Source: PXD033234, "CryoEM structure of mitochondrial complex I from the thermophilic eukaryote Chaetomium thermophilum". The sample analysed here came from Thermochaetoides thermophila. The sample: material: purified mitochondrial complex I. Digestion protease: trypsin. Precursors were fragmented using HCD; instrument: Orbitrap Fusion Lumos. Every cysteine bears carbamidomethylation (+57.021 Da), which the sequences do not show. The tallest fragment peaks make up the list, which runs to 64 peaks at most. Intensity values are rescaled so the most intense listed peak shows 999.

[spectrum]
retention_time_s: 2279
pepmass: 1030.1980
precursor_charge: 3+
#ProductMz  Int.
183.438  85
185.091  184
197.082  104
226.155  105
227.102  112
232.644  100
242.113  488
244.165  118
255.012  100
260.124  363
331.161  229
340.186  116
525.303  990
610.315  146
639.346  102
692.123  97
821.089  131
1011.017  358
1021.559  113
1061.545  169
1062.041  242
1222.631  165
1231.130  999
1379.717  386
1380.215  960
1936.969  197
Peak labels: 244.17 (y2), 525.30 (y5), 639.35 (y6), 1061.55 (y21++), 1231.13 (y24++), 260.12 (b3), 331.16 (b4), 1011.02 (b20++), 226.16 (y2-H2O), 1222.63 (y24-NH3++), 242.11 (b3-H2O), 610.32 (b7-H2O), 185.09 (internal PS), 227.10 (internal PE), 340.19 (internal LPE), 1062.04 (y21++ isotope)
Sequence: STAAPSLPELTPTSPERPTSSSAALNPPSPK
Confidence: probable, 90%
Mods: none; Molecular formula: C133H218N36O48; Precursor mass error: -0.1 ppm; Source protein: Sorting nexin MVP1 (CTHT_0072190, G0SFU7); Species: Chaetomium thermophilum; Order not shown by the fragments: S1-A3, P5-L7, P8-L10, T11-S20, S21-L25, P27-S29, P30-K31